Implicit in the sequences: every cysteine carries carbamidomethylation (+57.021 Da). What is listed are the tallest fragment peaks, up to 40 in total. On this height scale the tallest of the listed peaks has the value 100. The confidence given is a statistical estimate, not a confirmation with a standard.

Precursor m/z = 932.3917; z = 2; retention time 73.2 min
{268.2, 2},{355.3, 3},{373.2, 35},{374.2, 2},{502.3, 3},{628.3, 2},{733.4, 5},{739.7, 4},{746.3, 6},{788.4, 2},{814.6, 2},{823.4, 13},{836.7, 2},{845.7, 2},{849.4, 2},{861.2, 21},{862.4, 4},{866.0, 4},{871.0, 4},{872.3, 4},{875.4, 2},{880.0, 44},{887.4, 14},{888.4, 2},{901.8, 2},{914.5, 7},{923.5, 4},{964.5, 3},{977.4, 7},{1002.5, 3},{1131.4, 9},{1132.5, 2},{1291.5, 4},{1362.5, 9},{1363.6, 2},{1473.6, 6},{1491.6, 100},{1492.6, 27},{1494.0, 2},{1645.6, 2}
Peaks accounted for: {"373.2": "y4", "374.2": "y4 iso1", "502.3": "y5", "733.4": "y7", "788.4": "b8", "862.4": "y8", "887.4": "b9", "888.4": "b9 iso1", "923.5": "p-H2O++", "977.4": "y9", "1002.5": "b10", "1131.4": "b11", "1132.5": "b11 iso1", "1291.5": "b12", "1362.5": "b13", "1363.6": "b13 iso1", "1473.6": "b14-H2O", "1491.6": "b14", "1492.6": "b14 iso1", "1645.6": "b16"}
Best match: SPGLGCTDVDECAEPGLS
Probability: 0.99
Lower-ranked matches: none
Mods: only the fixed ones
Molecular formula: C74H118N20O32S2
Share of listed intensity explained: 65%
Backbone bonds with an ion: 8 of 17
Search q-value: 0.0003
Residues the ladder does not order: S1-D8, P15-G16, L17-S18

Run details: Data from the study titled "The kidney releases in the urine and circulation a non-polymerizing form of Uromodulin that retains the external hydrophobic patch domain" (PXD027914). The sample was prepared from Homo sapiens. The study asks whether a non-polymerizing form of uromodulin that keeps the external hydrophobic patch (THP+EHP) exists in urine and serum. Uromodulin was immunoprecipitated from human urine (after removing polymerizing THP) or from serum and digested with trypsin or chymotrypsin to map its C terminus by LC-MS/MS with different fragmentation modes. Proteolysis: chymotrypsin. The technique used to fragment the peptides was CID. The fragment scans are low resolution (about ±0.5 m/z).